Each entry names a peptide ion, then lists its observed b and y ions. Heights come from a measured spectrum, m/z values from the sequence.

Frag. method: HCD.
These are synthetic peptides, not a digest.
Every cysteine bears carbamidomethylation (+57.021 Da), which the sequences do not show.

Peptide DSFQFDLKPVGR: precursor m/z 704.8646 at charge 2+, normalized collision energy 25
[175.119, 4] (y1+),
[203.066, 4] (b2+),
[232.140, 9] (y2+),
[331.209, 2] (y3+),
[350.135, 8] (b3+),
[428.262, 100] (y4+),
[466.272, 9] (y8++),
[478.193, 24] (b4+),
[530.301, 22] (y9++),
[556.357, 26] (y5+),
[603.835, 37] (y10++),
[625.262, 14] (b5+),
[647.351, 43] (y11++),
[669.441, 43] (y6+),
[740.289, 23] (b6+),
[784.468, 37] (y7+),
[853.373, 15] (b7+),
[931.536, 44] (y8+),
[981.468, 2] (b8+),
[1059.595, 11] (y9+),
[1177.589, 2] (b10+),
[1206.663, 1] (y10+)

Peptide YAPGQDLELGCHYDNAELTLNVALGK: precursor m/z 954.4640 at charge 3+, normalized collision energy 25
[204.134, 23] (y2+),
[235.108, 31] (b2+),
[317.218, 15] (y3+),
[388.255, 15] (y4+),
[601.367, 8] (y6+),
[714.451, 8] (y7+),
[815.499, 31] (y8+),
[928.583, 23] (y9+),
[937.957, 31] (y17++),
[994.499, 23] (y18++),
[1057.625, 23] (y10+),
[1059.020, 15] (y19++),
[1115.562, 23] (y20++),
[1173.076, 31] (y21++),
[1242.705, 15] (y12+),
[1265.616, 23] (y23++),
[1314.142, 100] (y24++),
[1357.732, 15] (y13+)

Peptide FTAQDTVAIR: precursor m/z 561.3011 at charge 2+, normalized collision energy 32
[175.119, 20] (y1+),
[249.123, 21] (b2+),
[288.203, 7] (y2+),
[359.240, 21] (y3+),
[401.725, 4] (y7++),
[437.243, 1] (y8++),
[448.219, 2] (b4+),
[458.309, 15] (y4+),
[559.356, 42] (y5+),
[664.294, 1] (b6+),
[674.383, 76] (y6+),
[802.442, 50] (y7+),
[873.479, 100] (y8+),
[974.527, 22] (y9+)

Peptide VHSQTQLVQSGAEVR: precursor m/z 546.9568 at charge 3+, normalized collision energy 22
[175.119, 2] (y1+),
[237.135, 3] (b2+),
[274.187, 5] (y2+),
[309.664, 5] (y6++),
[341.169, 14] (b6++),
[373.693, 17] (y7++),
[397.711, 54] (b7++),
[403.230, 5] (y3+),
[423.227, 8] (y8++),
[447.246, 33] (b8++),
[452.225, 2] (b4+),
[474.267, 7] (y4+),
[479.769, 2] (y9++),
[511.275, 9] (b9++),
[531.289, 32] (y5+),
[553.273, 2] (b5+),
[554.791, 12] (b10++),
[618.321, 63] (y6+),
[681.331, 31] (b6+),
[746.379, 100] (y7+),
[794.416, 67] (b7+),
[845.448, 15] (y8+),
[893.484, 24] (b8+),
[958.532, 4] (y9+),
[1021.543, 3] (b9+)

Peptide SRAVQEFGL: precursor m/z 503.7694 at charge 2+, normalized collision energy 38
[132.102, 52] (y1+),
[189.123, 55] (y2+),
[244.140, 8] (b2+),
[271.656, 6] (b5++),
[315.178, 9] (b3+),
[336.192, 5] (y3+),
[414.246, 36] (b4+),
[542.305, 40] (b5+),
[671.347, 100] (b6+),
[818.416, 12] (b7+),
[875.437, 16] (b8+)

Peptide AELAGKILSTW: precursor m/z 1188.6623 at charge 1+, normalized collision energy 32
[201.087, 13] (b2+),
[314.171, 40] (b3+),
[385.208, 30] (b4+),
[442.230, 26] (b5+),
[570.325, 37] (b6+),
[683.409, 100] (b7+),
[747.440, 7] (y6+),
[796.493, 46] (b8+),
[804.461, 9] (y7+),
[875.499, 4] (y8+),
[883.525, 15] (b9+),
[984.572, 10] (b10+),
[988.583, 3] (y9+)

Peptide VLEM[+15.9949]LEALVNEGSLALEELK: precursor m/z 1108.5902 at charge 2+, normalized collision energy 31
[147.113, 13] (y1+),
[213.160, 36] (b2+),
[260.197, 28] (y2+),
[342.202, 38] (b3+),
[389.239, 20] (y3+),
[489.238, 40] (b4+),
[518.282, 40] (y4+),
[602.322, 18] (b5+),
[631.366, 44] (y5+),
[702.403, 43] (y6+),
[731.364, 15] (b6+),
[802.401, 36] (b7+),
[815.487, 20] (y7+),
[902.519, 18] (y8+),
[915.486, 19] (b8+),
[959.541, 49] (y9+),
[1088.583, 26] (y10+),
[1202.626, 100] (y11+),
[1301.695, 84] (y12+),
[1401.693, 3] (b13+),
[1414.779, 47] (y13+),
[1485.816, 53] (y14+),
[1614.859, 32] (y15+),
[1727.943, 10] (y16+)

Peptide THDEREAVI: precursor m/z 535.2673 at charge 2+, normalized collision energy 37
[132.102, 13] (y1+),
[231.170, 4] (y2+),
[239.114, 43] (b2+),
[320.146, 5] (b5++),
[354.141, 5] (b3+),
[384.667, 19] (b6++),
[420.186, 35] (b7++),
[469.720, 6] (b8++),
[484.743, 33] (y8++),
[587.351, 8] (y5+),
[716.394, 40] (y6+),
[768.327, 7] (b6+),
[831.421, 100] (y7+),
[839.364, 23] (b7+),
[938.433, 7] (b8+),
[968.480, 3] (y8+)